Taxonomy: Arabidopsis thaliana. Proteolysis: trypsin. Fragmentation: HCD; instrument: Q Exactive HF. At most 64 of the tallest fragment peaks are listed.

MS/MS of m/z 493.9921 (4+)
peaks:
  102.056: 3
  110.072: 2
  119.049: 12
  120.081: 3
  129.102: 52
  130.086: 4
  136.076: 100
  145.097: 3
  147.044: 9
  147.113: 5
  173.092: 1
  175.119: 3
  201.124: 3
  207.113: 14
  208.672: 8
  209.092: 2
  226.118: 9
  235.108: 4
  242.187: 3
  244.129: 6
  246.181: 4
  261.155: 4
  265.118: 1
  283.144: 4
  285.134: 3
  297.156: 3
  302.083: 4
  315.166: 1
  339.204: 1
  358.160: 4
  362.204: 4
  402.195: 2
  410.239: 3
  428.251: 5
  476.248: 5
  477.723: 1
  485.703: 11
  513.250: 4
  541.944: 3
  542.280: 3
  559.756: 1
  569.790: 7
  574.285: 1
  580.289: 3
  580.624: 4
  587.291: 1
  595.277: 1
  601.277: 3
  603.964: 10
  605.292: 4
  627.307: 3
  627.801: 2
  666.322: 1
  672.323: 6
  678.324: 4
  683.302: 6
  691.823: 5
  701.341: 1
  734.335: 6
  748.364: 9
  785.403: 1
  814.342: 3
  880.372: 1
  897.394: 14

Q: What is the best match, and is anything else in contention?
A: YADKLEDLKYEENTNK, high

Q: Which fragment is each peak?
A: 102.056 is imm(E); 129.102 is y1-H2O; 130.086 is y1-NH3; 136.076 is imm(Y); 147.113 is y1; 173.092 is y3-NH3^2; 207.113 is a2; 235.108 is b2; 242.187 is KL internal; 244.129 is y2-NH3; 261.155 is y2; 315.166 is ADK internal; 358.160 is LED internal; 362.204 is y3; 428.251 is ADKL internal; 476.248 is y4; 513.250 is y8^2; 541.944 is y13^3; 542.280 is y13^3 M+1; 569.790 is y9^2; 574.285 is b5-NH3; 580.289 is y14^3; 580.624 is y14^3 M+1; 603.964 is y15^3; 605.292 is y5; 627.307 is y10^2; 683.302 is y11-NH3^2; 691.823 is y11^2; 734.335 is y6; 748.364 is y12^2; 880.372 is y7-NH3; 897.394 is y7

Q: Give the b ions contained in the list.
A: b2.

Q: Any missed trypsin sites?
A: Count: 2. Location: after K4 and K9.